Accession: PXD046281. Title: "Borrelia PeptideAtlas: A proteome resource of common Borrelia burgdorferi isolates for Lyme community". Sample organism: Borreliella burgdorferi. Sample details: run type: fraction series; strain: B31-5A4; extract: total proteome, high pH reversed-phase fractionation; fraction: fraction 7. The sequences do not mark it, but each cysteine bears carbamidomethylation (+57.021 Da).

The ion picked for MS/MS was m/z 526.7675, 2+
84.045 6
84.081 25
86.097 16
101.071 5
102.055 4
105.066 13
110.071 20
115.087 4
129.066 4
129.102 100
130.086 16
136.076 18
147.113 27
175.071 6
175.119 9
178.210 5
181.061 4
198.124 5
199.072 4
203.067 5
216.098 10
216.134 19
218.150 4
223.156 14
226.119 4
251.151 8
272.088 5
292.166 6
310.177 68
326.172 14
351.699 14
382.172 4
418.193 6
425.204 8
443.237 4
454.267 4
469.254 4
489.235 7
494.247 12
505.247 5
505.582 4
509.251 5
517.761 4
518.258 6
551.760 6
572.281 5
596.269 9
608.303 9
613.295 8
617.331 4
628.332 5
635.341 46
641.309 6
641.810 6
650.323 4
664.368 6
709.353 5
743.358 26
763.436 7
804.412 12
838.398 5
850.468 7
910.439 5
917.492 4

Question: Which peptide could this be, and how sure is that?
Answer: N[Deamidated]SSKPIDYK
Probability: 99%

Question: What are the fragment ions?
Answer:
* 147.113 = y1
* 310.177 = y2
* 425.204 = y3
* 635.341 = y5
* 763.436 = y6
* 850.468 = y7
* 469.254 = y8²⁺
* 203.067 = b2
* 418.193 = b4
* 628.332 = b6
* 743.358 = b7
* 129.102 = y1-H2O
* 130.086 = y1-NH3
* 292.166 = y2-H2O
* 617.331 = y5-H2O
* 272.088 = b3-H2O
* 175.071 = a2
* 517.761 = prec-H2O²⁺
* 518.258 = prec-NH3²⁺
* 326.172 = int. PID
* 454.267 = int. KPID
* 489.235 = int. PIDY
* 84.081 = immonium K-NH3
* 86.097 = immonium L/I
* 136.076 = immonium Y

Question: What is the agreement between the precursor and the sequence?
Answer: Expected m/z 526.7666; deviation +1.8 ppm.